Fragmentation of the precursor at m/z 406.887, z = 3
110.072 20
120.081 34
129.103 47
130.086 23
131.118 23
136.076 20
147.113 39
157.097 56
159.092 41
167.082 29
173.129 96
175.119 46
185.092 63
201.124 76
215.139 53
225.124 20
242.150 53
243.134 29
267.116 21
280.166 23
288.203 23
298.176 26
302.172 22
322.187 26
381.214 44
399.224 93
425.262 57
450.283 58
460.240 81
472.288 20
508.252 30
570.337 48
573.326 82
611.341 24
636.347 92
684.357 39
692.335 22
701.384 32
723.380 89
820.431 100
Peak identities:
120.08,immonium F
129.10,y(1)-18
130.09,y(1)-17
147.11,y(1)
157.10,a(2)
167.08,b(2)-18
173.13,internal SL-28
185.09,b(2)
201.12,internal SL
215.14,internal LT
280.17,b(3)-18
298.18,b(3)
302.17,internal SLT
381.21,b(4)-18
399.22,b(4)
450.28,y(3)
636.35,y(5)
723.38,y(6)
820.43,y(7)
Peptide candidates:
1. PSLTPSGEFRK: 0.99
Chemical formula: C54H87N15O17 | Explained intensity: 58% | Taxon: Homo sapiens | Order not fixed by the main ion series: P1-S2, G7-E8, F9-R10

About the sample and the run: Origin (species): Homo sapiens. Recorded for this sample: strain: HEK293T; material: cells; method: Q Exactive, data-dependent MS/MS. Peptides were generated by digestion with trypsin. Dissociation method: HCD.